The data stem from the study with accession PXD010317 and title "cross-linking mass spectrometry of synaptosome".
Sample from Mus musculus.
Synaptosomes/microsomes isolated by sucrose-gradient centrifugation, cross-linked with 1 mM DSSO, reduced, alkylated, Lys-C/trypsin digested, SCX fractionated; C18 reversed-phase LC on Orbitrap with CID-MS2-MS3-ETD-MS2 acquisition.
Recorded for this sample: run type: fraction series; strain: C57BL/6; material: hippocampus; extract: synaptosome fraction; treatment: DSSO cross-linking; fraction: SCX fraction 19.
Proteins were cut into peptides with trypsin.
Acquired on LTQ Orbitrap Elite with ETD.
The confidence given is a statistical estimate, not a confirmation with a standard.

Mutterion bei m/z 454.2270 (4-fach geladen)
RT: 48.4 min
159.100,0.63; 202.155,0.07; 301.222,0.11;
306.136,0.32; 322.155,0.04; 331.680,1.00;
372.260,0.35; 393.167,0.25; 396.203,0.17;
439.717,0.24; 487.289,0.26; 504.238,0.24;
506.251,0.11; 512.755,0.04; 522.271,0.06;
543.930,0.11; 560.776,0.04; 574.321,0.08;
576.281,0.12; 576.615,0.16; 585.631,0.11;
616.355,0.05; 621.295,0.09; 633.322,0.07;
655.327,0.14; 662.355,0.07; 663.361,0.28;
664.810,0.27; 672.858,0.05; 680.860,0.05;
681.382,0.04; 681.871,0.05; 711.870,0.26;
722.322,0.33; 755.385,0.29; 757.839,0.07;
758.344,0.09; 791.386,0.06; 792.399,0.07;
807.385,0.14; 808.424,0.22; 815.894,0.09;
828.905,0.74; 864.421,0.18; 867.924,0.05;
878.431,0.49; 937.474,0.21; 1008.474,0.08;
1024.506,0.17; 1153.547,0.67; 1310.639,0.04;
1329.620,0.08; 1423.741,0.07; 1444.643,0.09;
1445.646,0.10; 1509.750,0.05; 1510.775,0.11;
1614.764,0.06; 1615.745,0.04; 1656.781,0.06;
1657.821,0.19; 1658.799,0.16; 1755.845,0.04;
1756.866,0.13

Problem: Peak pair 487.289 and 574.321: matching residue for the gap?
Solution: The two peaks differ by 87.032; this matches serine (S), residue mass 87.032.

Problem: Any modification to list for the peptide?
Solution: Yes. Modification list: oxidation on M15.

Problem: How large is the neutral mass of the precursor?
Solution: 1812.879 Da, obtained as 4 × (m/z − 1.00728).

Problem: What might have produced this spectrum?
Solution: ALVADSHPESERISM(ox)R
Est. probability: 99%

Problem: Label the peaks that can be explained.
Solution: 331.68: z5++; 828.91: c15++; 1153.55: c11+; 159.10: z1+; 878.43: z7+; 372.26: c4+; 722.32: z12++; 306.14: z2+; 755.39: c14++; 663.36: z5+H+; 664.81: z11++; 487.29: c5+; 711.87: c13++; 393.17: z3+; 439.72: z7++; 504.24: z8++; 808.42: c8+; 937.47: c9+; 1024.51: c10+; 396.20: z6++; 576.62: z15+++ isotope; 655.33: c12++; 576.28: z15+++; 506.25: z4+; 301.22: c3+; 1445.65: z12+H+ isotope; 1444.64: z12+H+; 621.30: z10++; 758.34: z13++ isotope; 574.32: c6+; 1329.62: z11+H+; 1008.47: z8+H+; 792.40: z6+H+; 662.36: z5+; 757.84: z13++; 202.16: c2+; 791.39: z6+; 522.27: y4+; 1509.75: c14+; 512.76: c10++; 322.16: y2+

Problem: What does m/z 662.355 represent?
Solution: The peak at m/z 662.355 is z5+: the last 5 residues (RISMR), charge 1+.

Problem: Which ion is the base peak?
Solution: For m/z 331.680, the assignment is z5++: the last 5 residues (RISMR), charge 2+.